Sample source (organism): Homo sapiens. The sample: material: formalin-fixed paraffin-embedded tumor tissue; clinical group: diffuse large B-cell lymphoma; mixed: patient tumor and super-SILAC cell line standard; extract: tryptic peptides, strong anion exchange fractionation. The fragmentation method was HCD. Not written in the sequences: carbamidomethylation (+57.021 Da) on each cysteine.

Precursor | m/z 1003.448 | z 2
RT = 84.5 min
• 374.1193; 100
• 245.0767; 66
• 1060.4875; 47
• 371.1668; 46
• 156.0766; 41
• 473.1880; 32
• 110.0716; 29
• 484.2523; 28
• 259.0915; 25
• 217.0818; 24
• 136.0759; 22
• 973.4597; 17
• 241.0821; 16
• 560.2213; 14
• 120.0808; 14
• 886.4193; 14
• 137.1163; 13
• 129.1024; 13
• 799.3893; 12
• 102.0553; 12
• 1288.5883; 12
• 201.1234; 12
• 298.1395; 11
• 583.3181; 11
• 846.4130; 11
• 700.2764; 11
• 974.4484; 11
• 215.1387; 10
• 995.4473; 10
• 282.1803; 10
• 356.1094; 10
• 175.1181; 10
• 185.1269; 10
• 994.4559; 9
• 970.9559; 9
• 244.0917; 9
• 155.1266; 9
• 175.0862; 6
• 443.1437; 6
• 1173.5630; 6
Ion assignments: 156.0766 = y1, 371.1668 = y3, 484.2523 = y4, 583.3181 = y5, 799.3893 = y7, 886.4193 = y8, 973.4597 = y9, 1060.4875 = y10, 1173.5630 = y11, 1288.5883 = y12, 245.0767 = b2, 374.1193 = b3, 473.1880 = b4, 560.2213 = b5, 356.1094 = b3-H2O, 700.2764 = b7-H2O, 217.0818 = a2, 201.1234 = int IS, 241.0821 = int EE-H2O, 259.0915 = int EE, 102.0553 = immonium E, 110.0716 = immonium H
Candidates:
  DEEVSSADISSSSEVISQH [very high, 99%]
Theoretical neutral mass: 2004.8760 Da; Backbone bonds with an ion: 14 of 18; Source protein: Nucleoprotein TPR (TPR, P12270); Position in protein: 518-536; Precursor neutral mass: 2004.881 Da; Order not shown by the fragments: D1-E2, S6-A7, S13-E14, S17-Q18